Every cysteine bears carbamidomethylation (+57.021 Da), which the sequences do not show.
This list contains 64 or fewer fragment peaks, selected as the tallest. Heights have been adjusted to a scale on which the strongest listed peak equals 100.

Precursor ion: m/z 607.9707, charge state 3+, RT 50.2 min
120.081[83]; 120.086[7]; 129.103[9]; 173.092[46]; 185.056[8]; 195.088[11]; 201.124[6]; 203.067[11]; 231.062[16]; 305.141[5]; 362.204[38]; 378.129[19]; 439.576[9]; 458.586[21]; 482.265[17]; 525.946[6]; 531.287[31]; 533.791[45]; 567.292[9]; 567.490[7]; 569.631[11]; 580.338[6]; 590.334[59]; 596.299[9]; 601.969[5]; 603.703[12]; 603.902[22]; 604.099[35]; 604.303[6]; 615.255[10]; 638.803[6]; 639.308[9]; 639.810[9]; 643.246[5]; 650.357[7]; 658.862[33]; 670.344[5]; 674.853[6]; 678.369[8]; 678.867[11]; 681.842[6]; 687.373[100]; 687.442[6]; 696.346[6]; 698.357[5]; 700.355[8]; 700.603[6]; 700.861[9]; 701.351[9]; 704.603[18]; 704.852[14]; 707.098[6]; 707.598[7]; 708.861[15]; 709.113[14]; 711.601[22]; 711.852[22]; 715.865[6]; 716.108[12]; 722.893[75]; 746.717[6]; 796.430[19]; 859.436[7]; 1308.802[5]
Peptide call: DDFAGHLTLEHRTGPR
Confidence in the match: 0.90
Modifications: none; Theoretical neutral mass: 1820.8918 Da; Matched intensity: 56%; Species: Trichoplusia ni; Residues the ladder does not order: T8-E10, H11-R16
Fragment assignments: y12++ at 687.373, imm(F) at 120.081, y13++ at 722.893, y10++ at 590.334, y9++ at 533.791, y6++ at 362.204, y11++ at 658.862, y14+++ at 531.287, y14++ at 796.430, b3+ at 378.129, y13+++ at 482.265, b2+ at 231.062, y12-NH3++ at 678.867, y15+++ at 569.631, a2+ at 203.067, internal-GH at 195.088, a6+ at 615.255, y12-H2O++ at 678.369, precursor-H2O+++ at 601.969, b6+ at 643.246

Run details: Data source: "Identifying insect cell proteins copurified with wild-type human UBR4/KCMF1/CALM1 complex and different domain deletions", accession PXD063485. Sample from Trichoplusia ni. Experimental condition: strain: High Five cells; material: purified recombinant human UBR4/KCMF1/CALM1 complex with copurified insect proteins; extract: HisTrap affinity and size-exclusion purification. Protease for the digest: Asp-N. Fragmentation was carried out by HCD, with Orbitrap Exploris 480 as the instrument.